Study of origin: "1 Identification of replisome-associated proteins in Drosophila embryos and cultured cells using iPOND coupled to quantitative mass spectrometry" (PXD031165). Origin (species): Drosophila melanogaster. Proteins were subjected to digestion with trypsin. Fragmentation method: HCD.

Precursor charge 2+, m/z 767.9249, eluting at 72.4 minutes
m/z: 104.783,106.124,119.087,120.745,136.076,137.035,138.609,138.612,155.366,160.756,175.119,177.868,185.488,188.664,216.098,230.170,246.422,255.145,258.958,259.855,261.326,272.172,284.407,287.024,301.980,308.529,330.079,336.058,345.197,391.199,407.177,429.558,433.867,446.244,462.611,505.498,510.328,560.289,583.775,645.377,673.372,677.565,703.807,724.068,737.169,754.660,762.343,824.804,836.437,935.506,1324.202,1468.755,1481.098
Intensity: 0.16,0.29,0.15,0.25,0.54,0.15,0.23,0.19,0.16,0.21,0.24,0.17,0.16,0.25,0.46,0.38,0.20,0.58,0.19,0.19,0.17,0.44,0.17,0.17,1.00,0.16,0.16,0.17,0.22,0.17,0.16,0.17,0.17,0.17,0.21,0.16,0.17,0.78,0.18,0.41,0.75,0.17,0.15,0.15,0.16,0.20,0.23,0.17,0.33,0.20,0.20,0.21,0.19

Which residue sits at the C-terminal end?
It is arginine (R).

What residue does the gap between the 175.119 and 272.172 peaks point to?
Spacing 97.053 -> proline (P), residue mass 97.053.

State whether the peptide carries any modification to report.
Yes, modified as follows: a TMT 6/10/11-plex tag on the N-terminus.

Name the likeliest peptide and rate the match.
{"(tmt)-DTNLYVTNLPR": "99%"}

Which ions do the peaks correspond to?
136.08 -> imm(Y); 175.12 -> y1; 230.17 -> cleaved tag; 255.15 -> y2-17; 272.17 -> y2; 345.20 -> b1; 391.20 -> internal NLY; 446.24 -> b2; 560.29 -> b3; 645.38 -> a4; 673.37 -> b4; 836.44 -> b5; 935.51 -> b6

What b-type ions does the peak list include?
b1, b2, b3, b4, b5 and b6.

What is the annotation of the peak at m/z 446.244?
m/z 446.244 is due to b2, that is, the first 2 residues (DT), charge 1+.